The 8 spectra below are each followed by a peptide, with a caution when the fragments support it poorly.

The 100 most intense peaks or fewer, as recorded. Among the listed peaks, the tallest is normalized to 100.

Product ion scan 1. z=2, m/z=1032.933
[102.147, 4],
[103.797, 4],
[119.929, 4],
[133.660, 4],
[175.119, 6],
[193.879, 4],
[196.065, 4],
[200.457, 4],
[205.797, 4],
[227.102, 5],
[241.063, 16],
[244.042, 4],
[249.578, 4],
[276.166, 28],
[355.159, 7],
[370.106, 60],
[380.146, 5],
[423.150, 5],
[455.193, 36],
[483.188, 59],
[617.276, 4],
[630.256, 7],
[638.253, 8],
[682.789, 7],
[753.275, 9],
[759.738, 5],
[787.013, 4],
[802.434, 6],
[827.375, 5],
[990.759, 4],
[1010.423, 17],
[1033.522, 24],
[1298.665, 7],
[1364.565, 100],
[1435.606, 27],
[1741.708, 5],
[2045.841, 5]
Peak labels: [(175.119, "y1 +R"), (276.166, "y2 +T"), (638.253, "y5 +C(cam)SD"), (753.275, "y6 +D"), (1010.423, "y9 +GSL"), (1364.565, "y12 +PEQ"), (682.789, "y12++"), (1435.606, "y13 +A"), (241.063, "b2 +C(pyrocam)P"), (370.106, "b3 +E"), (483.188, "b4 +L"), (630.256, "b5 +F"), (455.193, "a4"), (227.102, "int PE"), (355.159, "int PEQ")]
Assignment: C(pyrocam)PELFAPEQGSLDC(cam)SDTR
Posterior probability: 75%
Measured neutral mass: 2063.851 Da

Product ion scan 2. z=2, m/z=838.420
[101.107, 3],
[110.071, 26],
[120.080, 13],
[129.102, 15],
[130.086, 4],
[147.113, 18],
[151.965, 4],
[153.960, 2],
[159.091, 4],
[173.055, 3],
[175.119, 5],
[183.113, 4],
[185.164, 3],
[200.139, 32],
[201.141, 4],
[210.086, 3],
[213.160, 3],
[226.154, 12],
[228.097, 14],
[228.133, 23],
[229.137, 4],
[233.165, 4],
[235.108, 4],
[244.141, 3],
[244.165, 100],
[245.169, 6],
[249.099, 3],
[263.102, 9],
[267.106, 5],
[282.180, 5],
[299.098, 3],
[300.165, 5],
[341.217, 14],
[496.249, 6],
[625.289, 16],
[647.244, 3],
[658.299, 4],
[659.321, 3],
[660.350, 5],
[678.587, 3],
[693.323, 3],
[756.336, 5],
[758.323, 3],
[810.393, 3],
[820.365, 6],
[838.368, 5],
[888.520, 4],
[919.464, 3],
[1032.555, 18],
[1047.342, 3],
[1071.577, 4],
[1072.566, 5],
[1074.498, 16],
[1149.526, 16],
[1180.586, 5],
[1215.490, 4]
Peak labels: [(147.113, "y1 +K"), (244.165, "y2 +P"), (660.350, "y6"), (1180.586, "y10"), (496.249, "b4"), (625.289, "b5 +E"), (756.336, "b6 +M"), (659.321, "b11++"), (129.102, "y1-H2O"), (130.086, "y1-NH3"), (226.154, "y2-H2O"), (228.097, "b2-H2O"), (249.099, "int HE-H2O"), (267.106, "int HE"), (101.107, "Imm-K"), (110.071, "Imm-H"), (120.080, "Imm-F"), (245.169, "y2 isotope")]
Assignment: (carb)-TTIHEMFLSTLDPK
Posterior probability: 90%
Calculated mass: 1674.8287 Da; Intensity explained: 51%; Backbone bonds with an ion: 7 of 13; Protein: Acyl-coenzyme A thioesterase 9, mitochondrial (ACOT9, Q9Y305); Measured neutral mass: 1674.825 Da

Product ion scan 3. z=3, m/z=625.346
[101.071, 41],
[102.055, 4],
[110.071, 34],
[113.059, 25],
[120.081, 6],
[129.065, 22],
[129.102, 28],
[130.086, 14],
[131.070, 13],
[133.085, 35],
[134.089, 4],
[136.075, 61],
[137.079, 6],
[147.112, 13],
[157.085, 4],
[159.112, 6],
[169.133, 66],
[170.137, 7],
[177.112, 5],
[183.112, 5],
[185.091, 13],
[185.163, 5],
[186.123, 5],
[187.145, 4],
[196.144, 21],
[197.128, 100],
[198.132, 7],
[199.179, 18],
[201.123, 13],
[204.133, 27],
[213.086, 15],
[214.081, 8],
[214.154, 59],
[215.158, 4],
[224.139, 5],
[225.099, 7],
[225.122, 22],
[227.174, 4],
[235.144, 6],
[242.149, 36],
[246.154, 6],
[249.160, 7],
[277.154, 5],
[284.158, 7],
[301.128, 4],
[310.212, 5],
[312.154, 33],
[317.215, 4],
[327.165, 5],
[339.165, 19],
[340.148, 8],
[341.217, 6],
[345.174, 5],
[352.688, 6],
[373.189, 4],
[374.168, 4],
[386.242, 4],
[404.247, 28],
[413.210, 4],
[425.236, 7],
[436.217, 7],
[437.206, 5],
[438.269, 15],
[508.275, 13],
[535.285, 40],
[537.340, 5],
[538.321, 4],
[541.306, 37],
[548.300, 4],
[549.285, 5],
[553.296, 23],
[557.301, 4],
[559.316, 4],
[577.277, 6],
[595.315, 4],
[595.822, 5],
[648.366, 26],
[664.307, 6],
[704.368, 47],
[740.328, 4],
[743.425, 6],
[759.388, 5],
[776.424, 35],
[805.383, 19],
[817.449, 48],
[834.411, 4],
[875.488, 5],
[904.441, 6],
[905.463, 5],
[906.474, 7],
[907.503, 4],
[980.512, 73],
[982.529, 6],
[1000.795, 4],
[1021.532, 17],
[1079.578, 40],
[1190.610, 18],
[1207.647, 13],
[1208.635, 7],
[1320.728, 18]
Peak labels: [(147.112, "y1 +K"), (204.133, "y2 +G"), (317.215, "y3 +L"), (159.112, "y3++"), (404.247, "y4 +S"), (541.306, "y5 +H"), (704.368, "y6 +Y"), (352.688, "y6++"), (817.449, "y7 +L"), (980.512, "y8 +Y"), (1079.578, "y9 +V"), (1207.647, "y10 +Q"), (1320.728, "y11 +L"), (242.149, "b2 +QI"), (553.296, "b5 +DPV"), (129.102, "y1-H2O"), (130.086, "y1-NH3"), (186.123, "y2-H2O"), (386.242, "y4-H2O"), (1190.610, "y10-NH3"), (595.315, "y10-H2O++"), (224.139, "b2-H2O"), (225.122, "b2-NH3"), (339.165, "b3-H2O"), (340.148, "b3-NH3"), (436.217, "b4-H2O"), (437.206, "b4-NH3"), (535.285, "b5-H2O"), (648.366, "b6-H2O"), (776.424, "b7-H2O"), (875.488, "b8-H2O"), (101.071, "a1"), (214.154, "a2"), (169.133, "int PV-CO"), (183.112, "int SL-H2O"), (185.091, "int DP-CO"), (197.128, "int PV"), (201.123, "int SL"), (213.086, "int DP"), (225.099, "int HS"), (249.160, "int YL-CO"), (277.154, "int YL"), (301.128, "int YH"), (310.212, "int PVL"), (312.154, "int DPV"), (341.217, "int VLQ"), (425.236, "int IDPV"), (438.269, "int PVLQ"), (537.340, "int PVLQV"), (577.277, "int YLYH"), (110.071, "Imm-H"), (136.075, "Imm-Y"), (137.079, "Imm-Y isotope"), (170.137, "int PV-CO isotope"), (198.132, "int PV isotope"), (215.158, "a2 isotope"), (595.822, "y10-H2O++ isotope")]
Assignment: QIDPVLQVYLYHSLGK at M+1
Posterior probability: 99%
Calculated mass: 1872.0145 Da; Intensity explained: 77%; Backbone bonds with an ion: 12 of 15; Protein: Tyrosine-protein kinase JAK2 (JAK2, O60674); Measured neutral mass: 1873.016 Da (M+1 peak)

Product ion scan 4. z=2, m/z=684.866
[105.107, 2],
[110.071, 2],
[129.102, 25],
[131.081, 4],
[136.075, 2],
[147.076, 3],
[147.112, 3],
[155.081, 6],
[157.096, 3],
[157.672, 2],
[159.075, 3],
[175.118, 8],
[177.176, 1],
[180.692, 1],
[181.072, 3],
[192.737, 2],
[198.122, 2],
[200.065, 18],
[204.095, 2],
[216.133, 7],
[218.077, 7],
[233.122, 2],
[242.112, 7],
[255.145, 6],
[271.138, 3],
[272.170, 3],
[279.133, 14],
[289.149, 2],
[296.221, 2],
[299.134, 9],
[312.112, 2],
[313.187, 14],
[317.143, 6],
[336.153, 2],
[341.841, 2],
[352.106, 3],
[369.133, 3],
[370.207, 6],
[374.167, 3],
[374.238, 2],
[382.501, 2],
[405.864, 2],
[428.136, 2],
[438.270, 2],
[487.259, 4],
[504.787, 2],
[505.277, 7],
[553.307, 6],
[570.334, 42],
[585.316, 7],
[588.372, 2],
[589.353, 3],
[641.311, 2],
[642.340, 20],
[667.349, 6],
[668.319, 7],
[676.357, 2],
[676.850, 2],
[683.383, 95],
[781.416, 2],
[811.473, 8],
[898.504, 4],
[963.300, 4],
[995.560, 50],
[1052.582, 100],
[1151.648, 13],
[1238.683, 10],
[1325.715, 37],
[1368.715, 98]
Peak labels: [(175.118, "y1 +R"), (272.170, "y2 +P"), (487.259, "y4 +SQ"), (811.473, "y7 +KPV"), (898.504, "y8 +S"), (995.560, "y9 +P"), (1052.582, "y10 +G"), (1151.648, "y11 +V"), (1238.683, "y12 +S"), (218.077, "b2 +(carb)-SS"), (317.143, "b3 +V"), (374.167, "b4 +G"), (255.145, "y2-NH3"), (200.065, "b2-H2O"), (299.134, "b3-H2O"), (289.149, "a3"), (676.357, "parent-NH3++"), (1368.715, "parent"), (242.112, "int GPS"), (313.187, "int PSK"), (370.207, "int GPSK")]
Assignment: (carb)-SSVGPSKPVSQPR
Posterior probability: 85%
Calculated mass: 1367.7157 Da; Intensity explained: 51%; Backbone bonds with an ion: 9 of 12; Protein: Spindlin-1 (SPIN1, Q9Y657); Measured neutral mass: 1367.717 Da

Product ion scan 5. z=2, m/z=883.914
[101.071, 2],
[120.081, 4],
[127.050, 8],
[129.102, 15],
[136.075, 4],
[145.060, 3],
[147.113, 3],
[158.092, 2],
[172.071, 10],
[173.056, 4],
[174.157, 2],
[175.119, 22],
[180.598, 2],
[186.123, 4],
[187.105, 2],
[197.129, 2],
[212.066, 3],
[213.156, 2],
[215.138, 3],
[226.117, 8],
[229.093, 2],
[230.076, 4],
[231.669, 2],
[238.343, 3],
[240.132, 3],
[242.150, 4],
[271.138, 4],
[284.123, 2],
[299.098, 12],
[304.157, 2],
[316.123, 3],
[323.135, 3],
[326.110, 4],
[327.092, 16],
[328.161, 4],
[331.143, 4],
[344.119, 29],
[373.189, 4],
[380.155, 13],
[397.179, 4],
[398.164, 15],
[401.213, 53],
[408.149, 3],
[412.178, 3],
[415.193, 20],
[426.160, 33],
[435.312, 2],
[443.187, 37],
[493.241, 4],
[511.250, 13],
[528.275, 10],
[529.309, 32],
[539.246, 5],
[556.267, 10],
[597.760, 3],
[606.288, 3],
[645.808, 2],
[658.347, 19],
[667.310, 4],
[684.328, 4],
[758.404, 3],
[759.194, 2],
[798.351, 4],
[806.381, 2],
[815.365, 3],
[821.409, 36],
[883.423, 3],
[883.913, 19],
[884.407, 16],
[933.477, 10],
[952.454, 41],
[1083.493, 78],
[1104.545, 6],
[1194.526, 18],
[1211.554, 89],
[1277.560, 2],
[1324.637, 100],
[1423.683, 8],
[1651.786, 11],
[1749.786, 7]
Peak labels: [(175.119, "y1 +R"), (304.157, "y2 +E"), (401.213, "y3 +P"), (529.309, "y4 +K"), (658.347, "y5 +E"), (821.409, "y6 +Y"), (952.454, "y7 +M"), (1083.493, "y8 +M"), (1211.554, "y9 +Q"), (606.288, "y9++"), (1324.637, "y10 +L"), (1423.683, "y11 +V"), (1651.786, "y14 +GGN"), (173.056, "b2 +N(deam)G"), (230.076, "b3 +G"), (344.119, "b4 +N"), (443.187, "b5 +V"), (556.267, "b6 +L"), (684.328, "b7 +Q"), (815.365, "b8 +M"), (158.092, "y1-NH3"), (1194.526, "y9-NH3"), (597.760, "y9-NH3++"), (212.066, "b3-H2O"), (326.110, "b4-H2O"), (327.092, "b4-NH3"), (426.160, "b5-NH3"), (539.246, "b6-NH3"), (667.310, "b7-NH3"), (798.351, "b8-NH3"), (145.060, "a2"), (316.123, "a4"), (415.193, "a5"), (528.275, "a6"), (883.913, "parent++"), (172.071, "int GN"), (229.093, "int GGN"), (242.150, "int LQ"), (271.138, "int GNV"), (328.161, "int GGNV"), (373.189, "int LQM"), (101.071, "Imm-Q"), (136.075, "Imm-Y"), (884.407, "parent++ isotope")]
Assignment: N(deam)GGNVLQMMYEKPER
Posterior probability: 95%
Calculated mass: 1765.8127 Da; Intensity explained: 81%; Backbone bonds with an ion: 14 of 14; Protein: Deoxycytidine kinase (DCK, P27707); Measured neutral mass: 1765.813 Da

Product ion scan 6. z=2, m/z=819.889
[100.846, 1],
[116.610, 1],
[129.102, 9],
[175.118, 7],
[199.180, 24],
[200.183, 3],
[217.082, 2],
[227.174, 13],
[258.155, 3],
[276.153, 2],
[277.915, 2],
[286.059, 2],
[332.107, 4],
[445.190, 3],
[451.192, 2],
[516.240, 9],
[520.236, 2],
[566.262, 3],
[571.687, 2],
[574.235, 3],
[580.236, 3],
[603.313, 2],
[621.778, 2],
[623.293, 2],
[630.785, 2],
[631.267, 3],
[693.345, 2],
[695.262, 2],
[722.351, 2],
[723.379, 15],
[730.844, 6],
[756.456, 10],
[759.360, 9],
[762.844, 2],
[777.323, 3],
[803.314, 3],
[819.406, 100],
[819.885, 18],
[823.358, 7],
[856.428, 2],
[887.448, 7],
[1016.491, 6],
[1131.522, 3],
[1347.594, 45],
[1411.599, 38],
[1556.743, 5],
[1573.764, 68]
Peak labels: [(175.118, "y1 +R"), (451.192, "y3 +EM(ox)"), (580.236, "y4 +E"), (695.262, "y5 +D"), (823.358, "y6 +K"), (1411.599, "y11"), (762.844, "y12++ +I"), (227.174, "b2 +II"), (258.155, "y2-CH4SO"), (516.240, "y4-CH4SO"), (631.267, "y5-CH4SO"), (759.360, "y6-CH4SO"), (887.448, "y7-CH4SO"), (1016.491, "y8-CH4SO"), (1131.522, "y9-CH4SO"), (1347.594, "y11-CH4SO"), (730.844, "y12-CH4SO++"), (199.180, "a2"), (332.107, "int SED"), (445.190, "int ISED"), (200.183, "a2 isotope")]
Assignment: IISEDEKKDEEM(ox)R at M+1
Posterior probability: 99%
Calculated mass: 1636.7614 Da; Intensity explained: 43%; Backbone bonds with an ion: 7 of 12; Protein: Serine/threonine-protein kinase 10 (STK10, O94804); Measured neutral mass: 1637.763 Da (M+1 peak)

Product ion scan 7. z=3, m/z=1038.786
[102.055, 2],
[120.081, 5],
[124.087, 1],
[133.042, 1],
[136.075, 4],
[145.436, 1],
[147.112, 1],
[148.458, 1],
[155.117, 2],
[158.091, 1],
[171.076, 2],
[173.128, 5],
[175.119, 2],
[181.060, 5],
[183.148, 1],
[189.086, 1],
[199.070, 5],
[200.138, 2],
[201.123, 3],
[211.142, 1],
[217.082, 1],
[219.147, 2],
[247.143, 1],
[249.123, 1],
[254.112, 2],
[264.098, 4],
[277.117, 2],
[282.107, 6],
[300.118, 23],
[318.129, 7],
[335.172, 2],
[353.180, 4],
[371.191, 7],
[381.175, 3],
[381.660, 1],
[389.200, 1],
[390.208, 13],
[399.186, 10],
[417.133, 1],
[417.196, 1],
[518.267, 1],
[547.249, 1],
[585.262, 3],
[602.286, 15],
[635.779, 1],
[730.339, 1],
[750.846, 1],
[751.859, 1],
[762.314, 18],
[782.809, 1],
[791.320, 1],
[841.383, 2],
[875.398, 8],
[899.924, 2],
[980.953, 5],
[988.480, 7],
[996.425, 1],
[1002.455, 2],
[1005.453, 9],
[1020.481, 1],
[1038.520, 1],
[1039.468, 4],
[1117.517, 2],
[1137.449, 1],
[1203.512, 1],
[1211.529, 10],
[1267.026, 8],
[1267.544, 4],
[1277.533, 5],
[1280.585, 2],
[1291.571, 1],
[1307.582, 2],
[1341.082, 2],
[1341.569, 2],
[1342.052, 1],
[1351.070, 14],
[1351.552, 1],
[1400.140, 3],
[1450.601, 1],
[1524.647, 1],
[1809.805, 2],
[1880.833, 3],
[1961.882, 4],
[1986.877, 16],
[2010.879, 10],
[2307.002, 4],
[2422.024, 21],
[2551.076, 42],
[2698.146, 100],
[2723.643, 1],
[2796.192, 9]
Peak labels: [(175.119, "y1 +R"), (390.208, "y3 +NT"), (602.286, "y5 +PD"), (762.314, "y6 +C(cam)"), (381.660, "y6++"), (875.398, "y7 +L"), (988.480, "y8 +L"), (1117.517, "y9 +E"), (1280.585, "y10 +Y"), (1524.647, "y12 +DE"), (1809.805, "y14 +ER"), (1880.833, "y15 +A"), (1005.453, "y16++ +E"), (2307.002, "y19 +LSD(-h2o)"), (2422.024, "y20 +D"), (1211.529, "y20++"), (2551.076, "y21 +E"), (2698.146, "y22 +F"), (217.082, "b2 +ES"), (318.129, "b3 +T"), (417.196, "b4 +V"), (158.091, "y1-NH3"), (585.262, "y5-NH3"), (996.425, "y16-H2O++"), (1267.026, "y21-H2O++"), (1267.544, "y21-NH3++"), (1341.082, "y22-NH3++"), (199.070, "b2-H2O"), (300.118, "b3-H2O"), (399.186, "b4-H2O"), (102.055, "a1"), (189.086, "a2"), (389.200, "a4"), (173.128, "int TV-CO"), (201.123, "int TV"), (219.147, "int VF-CO"), (247.143, "int VF"), (249.123, "int FE-CO"), (277.117, "int FE"), (120.081, "Imm-F"), (133.042, "Imm-C(cam)"), (136.075, "Imm-Y")]
Assignment: ESTVFEDLSD(-h2o)EAERDEYELLC(cam)PDNTR
Posterior probability: 50%
Next best: ESTVFED(-h2o)LSDEAERDEYELLC(cam)PDNTR (prob. 20%); ESTVFEDLS(-h2o)DEAERDEYELLC(cam)PDNTR (prob. 15%)
Protein: Lactotransferrin (LTF, P02788); Measured neutral mass: 3113.336 Da

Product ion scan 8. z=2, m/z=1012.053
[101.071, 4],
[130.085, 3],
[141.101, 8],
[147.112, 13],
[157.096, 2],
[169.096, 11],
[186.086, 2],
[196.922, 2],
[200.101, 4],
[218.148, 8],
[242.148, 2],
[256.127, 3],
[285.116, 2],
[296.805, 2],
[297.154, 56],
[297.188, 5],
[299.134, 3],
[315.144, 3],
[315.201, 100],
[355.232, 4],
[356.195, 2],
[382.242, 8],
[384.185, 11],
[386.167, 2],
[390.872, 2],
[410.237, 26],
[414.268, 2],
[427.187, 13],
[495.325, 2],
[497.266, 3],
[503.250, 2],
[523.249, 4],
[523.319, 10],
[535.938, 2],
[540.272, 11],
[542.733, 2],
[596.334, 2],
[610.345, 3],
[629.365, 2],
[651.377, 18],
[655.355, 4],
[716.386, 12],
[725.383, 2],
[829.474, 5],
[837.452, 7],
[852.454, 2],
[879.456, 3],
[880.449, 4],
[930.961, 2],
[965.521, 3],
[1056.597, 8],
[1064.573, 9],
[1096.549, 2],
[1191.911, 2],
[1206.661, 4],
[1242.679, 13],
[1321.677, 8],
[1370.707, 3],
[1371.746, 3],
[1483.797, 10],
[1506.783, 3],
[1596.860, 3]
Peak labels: [(147.112, "y1 +K"), (218.148, "y2 +A"), (315.201, "y3 +P"), (414.268, "y4 +V"), (629.365, "y6 +NT"), (716.386, "y7 +S"), (829.474, "y8 +L"), (1056.597, "y10 +QV"), (1242.679, "y11 +W"), (1483.797, "y13 +LQ"), (299.134, "b3 +(carb)-SPA"), (427.187, "b4 +Q"), (540.272, "b5 +I"), (130.085, "y1-NH3"), (297.188, "y3-H2O"), (523.249, "b5-NH3"), (200.101, "a2"), (141.101, "int PA-CO"), (169.096, "int PA"), (242.148, "int QI"), (297.154, "int PAQ"), (315.144, "int QW"), (355.232, "int QIL"), (410.237, "int PAQI"), (523.319, "int PAQIL"), (651.377, "int PAQILQ"), (101.071, "Imm-Q")]
Assignment: (carb)-SPAQILQWQVLSNTVPAK
Posterior probability: 85%
Calculated mass: 2022.0898 Da; Intensity explained: 75%; Backbone bonds with an ion: 12 of 17; Protein: Kappa-casein (CSN3, P02668); Measured neutral mass: 2022.091 Da

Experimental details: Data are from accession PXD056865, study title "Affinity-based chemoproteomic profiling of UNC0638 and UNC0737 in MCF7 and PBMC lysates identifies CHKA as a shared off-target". Sample organism: Homo sapiens. The digesting enzyme was trypsin. The peptides were measured on Q Exactive. Fragment m/z values are singly charged equivalents where a charge could be assigned, and as recorded otherwise.